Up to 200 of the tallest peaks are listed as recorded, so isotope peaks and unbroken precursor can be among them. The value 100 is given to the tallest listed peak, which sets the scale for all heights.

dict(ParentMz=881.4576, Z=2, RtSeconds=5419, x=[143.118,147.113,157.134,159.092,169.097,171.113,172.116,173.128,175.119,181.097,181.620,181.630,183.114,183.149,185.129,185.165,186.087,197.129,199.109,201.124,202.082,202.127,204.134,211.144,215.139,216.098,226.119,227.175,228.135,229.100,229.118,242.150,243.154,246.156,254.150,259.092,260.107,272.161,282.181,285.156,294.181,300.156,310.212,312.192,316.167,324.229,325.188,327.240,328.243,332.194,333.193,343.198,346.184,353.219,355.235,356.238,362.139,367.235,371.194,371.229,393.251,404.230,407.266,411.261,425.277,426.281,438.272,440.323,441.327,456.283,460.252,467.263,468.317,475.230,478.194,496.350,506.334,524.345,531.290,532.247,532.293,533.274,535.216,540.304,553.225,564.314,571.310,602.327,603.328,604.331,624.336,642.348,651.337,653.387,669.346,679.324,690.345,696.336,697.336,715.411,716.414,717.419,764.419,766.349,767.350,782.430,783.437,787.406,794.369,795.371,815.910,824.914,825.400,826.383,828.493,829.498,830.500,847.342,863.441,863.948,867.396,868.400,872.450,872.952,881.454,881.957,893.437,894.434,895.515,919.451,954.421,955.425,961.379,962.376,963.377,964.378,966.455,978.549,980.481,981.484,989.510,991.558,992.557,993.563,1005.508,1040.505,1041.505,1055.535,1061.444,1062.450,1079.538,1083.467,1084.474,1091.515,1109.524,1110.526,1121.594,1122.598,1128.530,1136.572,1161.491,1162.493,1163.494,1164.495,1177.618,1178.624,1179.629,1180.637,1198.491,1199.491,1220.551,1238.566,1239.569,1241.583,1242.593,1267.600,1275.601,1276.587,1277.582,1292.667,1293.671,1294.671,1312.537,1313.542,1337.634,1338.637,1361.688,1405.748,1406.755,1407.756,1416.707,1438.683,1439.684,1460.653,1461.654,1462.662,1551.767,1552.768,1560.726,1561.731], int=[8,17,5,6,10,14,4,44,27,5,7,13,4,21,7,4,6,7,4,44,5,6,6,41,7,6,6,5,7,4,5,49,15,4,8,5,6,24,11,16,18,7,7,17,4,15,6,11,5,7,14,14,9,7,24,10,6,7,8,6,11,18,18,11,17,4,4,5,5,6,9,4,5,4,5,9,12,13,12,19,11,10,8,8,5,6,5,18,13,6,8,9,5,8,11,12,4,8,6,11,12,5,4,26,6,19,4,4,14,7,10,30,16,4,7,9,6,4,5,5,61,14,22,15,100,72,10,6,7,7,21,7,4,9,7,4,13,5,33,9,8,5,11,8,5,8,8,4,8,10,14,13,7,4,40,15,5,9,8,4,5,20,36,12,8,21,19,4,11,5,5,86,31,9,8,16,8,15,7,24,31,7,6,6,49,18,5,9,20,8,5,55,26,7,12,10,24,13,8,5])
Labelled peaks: 175.12 is y1+, 183.15 is a2+, 211.14 is b2+, 294.18 is PLT-H2O internal, 312.19 is PLT internal, 324.23 is b3+, 346.18 is y3+, 407.27 is b4-H2O+, 411.26 is PLTV internal, 425.28 is b4+, 426.28 is b4+ M+1, 475.23 is y4+, 496.35 is a5+, 506.33 is b5-H2O+, 524.35 is b5+, 532.25 is y5+, 540.30 is PLTVE internal, 653.39 is b6+, 669.35 is PLTVEE internal, 764.42 is b7-H2O+, 766.35 is y7+, 767.35 is y7+ M+1, 782.43 is b7+, 783.44 is b7+ M+1, 815.91 is y15-H2O++, 824.91 is y15++, 867.40 is y8+, 868.40 is y8+ M+1, 872.45 is prec-H2O++, 872.95 is prec-H2O++ M+1, 881.45 is prec++, 881.96 is prec++ M+1, 895.52 is b8+, 978.55 is b9-H2O+, 980.48 is y9+, 981.48 is y9+ M+1, 1091.52 is y10-H2O+, 1109.52 is y10+, 1110.53 is y10+ M+1, 1220.55 is y11-H2O+, 1238.57 is y11+, 1239.57 is y11+ M+1, 1337.63 is y12+, 1338.64 is y12+ M+1, 1438.68 is y13+, 1439.68 is y13+ M+1, 1551.77 is y14+, 1552.77 is y14+ M+1
Peptide matches:
#1 LPLTVEEITSFGEGNR (0.99)
Modifications: none
Formula: C77H124N20O27
Theoretical neutral mass: 1760.8945 Da
Precursor error: +3.5 ppm
Cleavages seen: 13 of 15
Precursor neutral mass: 1760.901 Da
Order not fixed by the main ion series: S10-F11, G14-N15
Probably co-isolated: GLALLNGEYLLAAQQGK (2+), giving 147.11 is y1+, 171.11 is b2+, 204.13 is y2+, 242.15 is b3+, 332.19 is y3+, 355.24 is b4+, 460.25 is y4+, 468.32 is b5+, 531.29 is y5+, 602.33 is y6+, 715.41 is y7+, 828.49 is y8+, 991.56 is y9+, 1177.62 is y11+

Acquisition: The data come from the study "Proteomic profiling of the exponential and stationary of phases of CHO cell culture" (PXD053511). Sample origin: Cricetulus griseus. The sample: strain: CHO-K1GS (non-antibody producing); material: cell pellet; medium: CD FortiCHO with 4 mM L-glutamine; treatment: cycloheximide before harvest; dose: 100 µg/ml for 5 min; time: 96 h (exponential phase). Protease used: trypsin. The instrument in this experiment was Orbitrap Eclipse; ions were fragmented by HCD.